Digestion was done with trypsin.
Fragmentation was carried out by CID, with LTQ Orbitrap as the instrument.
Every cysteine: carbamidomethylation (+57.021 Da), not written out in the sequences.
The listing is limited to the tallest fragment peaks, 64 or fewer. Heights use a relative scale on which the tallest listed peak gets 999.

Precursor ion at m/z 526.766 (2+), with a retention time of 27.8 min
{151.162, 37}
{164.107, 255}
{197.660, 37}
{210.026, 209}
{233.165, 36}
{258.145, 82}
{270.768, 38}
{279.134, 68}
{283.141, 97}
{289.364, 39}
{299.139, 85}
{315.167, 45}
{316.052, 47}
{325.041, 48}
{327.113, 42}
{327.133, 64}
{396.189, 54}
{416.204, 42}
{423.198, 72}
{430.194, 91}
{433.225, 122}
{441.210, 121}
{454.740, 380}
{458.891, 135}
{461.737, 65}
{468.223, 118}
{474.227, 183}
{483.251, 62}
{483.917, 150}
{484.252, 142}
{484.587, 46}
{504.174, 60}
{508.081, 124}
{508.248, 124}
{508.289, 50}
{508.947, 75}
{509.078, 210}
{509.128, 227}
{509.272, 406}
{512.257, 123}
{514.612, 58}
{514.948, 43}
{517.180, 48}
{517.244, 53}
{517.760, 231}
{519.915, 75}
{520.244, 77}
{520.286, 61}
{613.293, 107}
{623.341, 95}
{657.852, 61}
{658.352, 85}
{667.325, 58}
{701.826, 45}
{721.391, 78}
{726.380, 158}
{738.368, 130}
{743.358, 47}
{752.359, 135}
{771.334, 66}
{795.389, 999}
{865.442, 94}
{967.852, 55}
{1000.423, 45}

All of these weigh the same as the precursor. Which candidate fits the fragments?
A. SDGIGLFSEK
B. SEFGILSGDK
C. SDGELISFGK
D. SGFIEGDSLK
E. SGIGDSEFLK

Option E. Compare the matched b and y ions: 3 for A, 1 for B, 1 for C, 2 for D and 8 for E.

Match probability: 0.99
Identified fragments:
623.341  y5
738.368  y6
795.389  y7
454.740  y8++
483.251  y9++
258.145  b3
315.167  b4
430.194  b5
517.760  precursor-H2O++